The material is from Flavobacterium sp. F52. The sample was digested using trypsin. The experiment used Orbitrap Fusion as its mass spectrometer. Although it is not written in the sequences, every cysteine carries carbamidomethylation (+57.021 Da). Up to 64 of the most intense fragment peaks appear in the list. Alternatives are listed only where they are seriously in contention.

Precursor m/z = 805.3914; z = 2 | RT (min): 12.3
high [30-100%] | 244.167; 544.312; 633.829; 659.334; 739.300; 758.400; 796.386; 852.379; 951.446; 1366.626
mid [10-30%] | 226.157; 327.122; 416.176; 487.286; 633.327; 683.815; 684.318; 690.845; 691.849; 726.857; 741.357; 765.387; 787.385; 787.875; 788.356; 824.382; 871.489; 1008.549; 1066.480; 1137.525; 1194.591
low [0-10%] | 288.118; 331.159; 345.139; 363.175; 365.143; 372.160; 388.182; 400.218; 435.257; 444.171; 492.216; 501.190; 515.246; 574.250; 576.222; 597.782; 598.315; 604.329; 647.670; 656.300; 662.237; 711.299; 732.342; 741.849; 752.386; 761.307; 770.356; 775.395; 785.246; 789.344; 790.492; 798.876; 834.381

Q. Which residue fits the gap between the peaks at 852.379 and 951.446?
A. With a residue mass of 99.068, valine (V) matches the gap of 99.067.

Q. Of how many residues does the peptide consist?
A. It contains 16 residues.

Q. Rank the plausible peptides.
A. GTADAGEHIVDGKDPK
Estimated probability: 99%

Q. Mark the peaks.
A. y2-H2O = 226.157, y2 = 244.167, internal TAD = 288.118, b4 = 345.139, a5 = 388.182, internal VDGK = 400.218, b5 = 416.176, y4 = 487.286, y5 = 544.312, y12(2+) = 633.327, y6 = 659.334, b14(2+) = 683.815, b14(2+) iso1 = 684.318, y13(2+) = 690.845, b15(2+) = 732.342, b8 = 739.300, y7 = 758.400, precursor-H2O(2+) = 796.386, b9-H2O = 834.381, b9 = 852.379, y8 = 871.489, b10 = 951.446, y9 = 1008.549, b11 = 1066.480, y11 = 1194.591, b14 = 1366.626

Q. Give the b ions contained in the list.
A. b4, b5, b8, b9, b10, b11, b14 and b15.

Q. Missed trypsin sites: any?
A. 1 missed, following K13.